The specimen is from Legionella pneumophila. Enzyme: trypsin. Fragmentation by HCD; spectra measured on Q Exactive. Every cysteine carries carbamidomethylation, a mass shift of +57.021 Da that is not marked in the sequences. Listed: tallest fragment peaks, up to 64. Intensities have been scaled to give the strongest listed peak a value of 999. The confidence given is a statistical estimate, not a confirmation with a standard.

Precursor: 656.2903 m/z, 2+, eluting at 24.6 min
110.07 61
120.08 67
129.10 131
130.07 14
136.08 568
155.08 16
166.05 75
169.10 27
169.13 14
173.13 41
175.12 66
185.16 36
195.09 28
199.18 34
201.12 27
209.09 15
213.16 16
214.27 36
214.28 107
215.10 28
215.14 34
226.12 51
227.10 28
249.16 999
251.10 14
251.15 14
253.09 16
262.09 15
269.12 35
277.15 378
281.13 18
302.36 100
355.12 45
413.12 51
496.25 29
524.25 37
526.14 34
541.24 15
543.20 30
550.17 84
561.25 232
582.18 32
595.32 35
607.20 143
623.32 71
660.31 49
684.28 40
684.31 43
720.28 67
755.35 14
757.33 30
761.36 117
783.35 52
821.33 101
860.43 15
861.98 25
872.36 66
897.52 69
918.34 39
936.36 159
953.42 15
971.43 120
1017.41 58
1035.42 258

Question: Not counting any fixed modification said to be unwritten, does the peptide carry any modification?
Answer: Modified: yes (oxidation on M11).

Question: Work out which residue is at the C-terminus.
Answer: Methionine, written M.

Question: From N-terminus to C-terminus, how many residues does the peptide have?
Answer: Residues: 11.

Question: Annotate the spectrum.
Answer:
imm. H 110.07
imm. Y 136.08
y1 166.05
internal IV-28 185.16
internal GH 195.09
internal IV 213.16
internal VD 215.10
internal TL 215.14
a2 249.16
y2 253.09
b2 277.15
internal GHC 355.12
y3 413.12
y5-64 543.20
y4 550.17
y5 607.20
y6 720.28
y7-64 757.33
y7 821.33
y8-64 872.36
y8-18 918.34
y8 936.36
y9-64 971.43
y9-18 1017.41
y9 1035.42

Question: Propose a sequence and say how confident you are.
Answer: YIVDTLGHCSM[Oxidation]
ID confidence: 99%

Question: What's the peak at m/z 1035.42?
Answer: The peak at m/z 1035.42 is y9: the last 9 residues (VDTLGHCSM), charge 1+.

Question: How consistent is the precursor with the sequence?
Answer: With a calculated m/z of 656.2890, the error comes to +1.9 ppm.

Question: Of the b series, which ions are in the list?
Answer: b2.